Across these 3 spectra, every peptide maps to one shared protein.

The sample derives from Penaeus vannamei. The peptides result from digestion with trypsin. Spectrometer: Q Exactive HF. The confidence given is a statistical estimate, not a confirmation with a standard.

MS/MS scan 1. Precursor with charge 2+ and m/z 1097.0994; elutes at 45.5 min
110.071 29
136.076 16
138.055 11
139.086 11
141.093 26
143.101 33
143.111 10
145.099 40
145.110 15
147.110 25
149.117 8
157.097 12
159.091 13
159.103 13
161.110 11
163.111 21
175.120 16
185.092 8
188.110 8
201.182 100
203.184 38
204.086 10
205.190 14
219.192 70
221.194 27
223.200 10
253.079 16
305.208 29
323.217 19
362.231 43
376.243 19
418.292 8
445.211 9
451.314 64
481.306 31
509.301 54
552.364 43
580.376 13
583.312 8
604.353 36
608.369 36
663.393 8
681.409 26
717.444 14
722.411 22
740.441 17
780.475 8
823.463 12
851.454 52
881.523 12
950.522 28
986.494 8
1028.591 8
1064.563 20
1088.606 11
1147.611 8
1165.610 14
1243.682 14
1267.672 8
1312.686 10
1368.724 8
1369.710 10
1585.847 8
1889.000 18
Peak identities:
451.314 y1
509.301 b2
851.454 b5
362.231 b1
552.364 y2
608.369 b3
481.306 a2
950.522 b6
681.409 y3
722.411 b4
1064.563 b7
1243.682 y8
1165.610 b8
580.376 a3
823.463 a5
881.523 y5
1312.686 b9
1147.611 b8-H2O
1028.591 y6
780.475 y4
663.393 y3-H2O
Ranking:
- [+304.2054]-GFVNEVNTFTVETK[+304.2054]	high

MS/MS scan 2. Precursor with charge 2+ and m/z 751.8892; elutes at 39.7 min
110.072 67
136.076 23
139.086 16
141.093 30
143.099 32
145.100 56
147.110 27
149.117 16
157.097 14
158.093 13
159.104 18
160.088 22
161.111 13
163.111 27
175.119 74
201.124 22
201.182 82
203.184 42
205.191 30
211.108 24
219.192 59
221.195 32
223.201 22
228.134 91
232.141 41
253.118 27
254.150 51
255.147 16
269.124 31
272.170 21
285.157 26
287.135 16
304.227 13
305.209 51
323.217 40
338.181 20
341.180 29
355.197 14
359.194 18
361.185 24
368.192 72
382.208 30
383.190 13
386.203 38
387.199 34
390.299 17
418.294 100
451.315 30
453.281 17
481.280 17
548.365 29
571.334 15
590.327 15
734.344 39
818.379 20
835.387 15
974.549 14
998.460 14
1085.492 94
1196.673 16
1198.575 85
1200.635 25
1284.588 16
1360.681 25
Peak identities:
418.294 b1
1085.492 y9
175.119 y1
232.141 y2
734.344 y6
361.185 y3
136.076 imm(Y)
818.379 y7-NH3
390.299 a1
835.387 y7
998.460 y8
158.093 y1-NH3
Ranking:
- [+304.2054]-ISYTPFEEGR	high

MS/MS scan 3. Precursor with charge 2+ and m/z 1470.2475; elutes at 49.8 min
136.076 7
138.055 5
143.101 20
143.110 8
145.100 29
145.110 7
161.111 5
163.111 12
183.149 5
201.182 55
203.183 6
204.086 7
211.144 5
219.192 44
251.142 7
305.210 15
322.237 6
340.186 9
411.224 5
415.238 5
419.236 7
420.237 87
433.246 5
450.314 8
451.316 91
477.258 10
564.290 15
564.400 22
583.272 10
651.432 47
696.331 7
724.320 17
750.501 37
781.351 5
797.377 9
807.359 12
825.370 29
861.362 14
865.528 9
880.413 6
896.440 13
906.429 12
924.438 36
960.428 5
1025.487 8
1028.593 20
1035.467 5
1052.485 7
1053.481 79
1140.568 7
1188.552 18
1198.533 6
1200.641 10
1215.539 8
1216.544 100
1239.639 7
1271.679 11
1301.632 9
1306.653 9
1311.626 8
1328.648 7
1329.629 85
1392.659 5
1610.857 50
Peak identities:
1216.544 b8
451.316 y1
420.237 b1
1329.629 b9
1053.481 b7
1610.857 y12
651.432 y3
750.501 y4
924.438 b6
825.370 b5
564.400 y2
1028.593 y6
1188.552 a8
724.320 b4
305.210 cleaved tag
564.290 b3
896.440 a6
906.429 b6-H2O
807.359 b5-H2O
1271.679 y9
477.258 b2
583.272 internal PLEAGD
1200.641 y8
340.186 internal PLE
1301.632 a9
797.377 a5
865.528 y5
1025.487 a7
1311.626 b9-H2O
136.076 imm(Y)
696.331 a4
1198.533 b8-H2O
1035.467 b7-H2O
211.144 internal IP
183.149 internal IP-CO
411.224 internal PLEA
Ranking:
- [+304.2054]-DGSC[+57.0215]TVEYIPLEAGDYDVSIK[+304.2054]	high

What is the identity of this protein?
Putative filamin-A isoform X3 (C7M84_021887, A0A423U897).

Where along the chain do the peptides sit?
ISYTPFEEGR (791-800), GFVNEVNTFTVETK (840-853), DGSCTVEYIPLEAGDYDVSIK (879-899).

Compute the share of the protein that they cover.
4% coverage, from 45 of 1026 residues.